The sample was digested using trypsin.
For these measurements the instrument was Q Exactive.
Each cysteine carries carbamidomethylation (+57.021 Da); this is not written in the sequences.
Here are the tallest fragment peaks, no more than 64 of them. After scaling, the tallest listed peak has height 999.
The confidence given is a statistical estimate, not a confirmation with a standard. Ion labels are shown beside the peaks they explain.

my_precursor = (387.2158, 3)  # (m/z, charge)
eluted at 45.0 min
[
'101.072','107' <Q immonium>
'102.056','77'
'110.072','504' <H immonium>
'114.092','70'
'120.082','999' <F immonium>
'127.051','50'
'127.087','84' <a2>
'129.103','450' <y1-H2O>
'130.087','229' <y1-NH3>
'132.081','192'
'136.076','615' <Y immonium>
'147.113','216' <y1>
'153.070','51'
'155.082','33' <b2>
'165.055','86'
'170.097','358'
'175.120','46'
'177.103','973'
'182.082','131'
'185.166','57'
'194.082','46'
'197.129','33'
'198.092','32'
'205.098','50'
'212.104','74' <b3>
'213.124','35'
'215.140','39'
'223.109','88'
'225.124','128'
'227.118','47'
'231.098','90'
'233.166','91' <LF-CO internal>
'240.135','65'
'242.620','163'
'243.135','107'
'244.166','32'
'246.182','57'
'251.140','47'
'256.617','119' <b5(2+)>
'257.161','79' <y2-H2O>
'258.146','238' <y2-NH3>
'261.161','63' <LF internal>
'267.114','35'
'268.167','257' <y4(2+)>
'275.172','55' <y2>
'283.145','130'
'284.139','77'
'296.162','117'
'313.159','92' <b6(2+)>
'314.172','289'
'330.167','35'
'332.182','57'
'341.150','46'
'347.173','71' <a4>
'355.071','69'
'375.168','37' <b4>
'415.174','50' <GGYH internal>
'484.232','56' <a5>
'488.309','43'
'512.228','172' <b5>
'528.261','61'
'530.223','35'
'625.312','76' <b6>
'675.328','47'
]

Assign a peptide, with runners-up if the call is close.
PGGYHLFIQK
Est. probability: 99%

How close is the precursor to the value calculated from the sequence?
Taking 387.2135 as the calculated m/z, the error equals +6.0 ppm.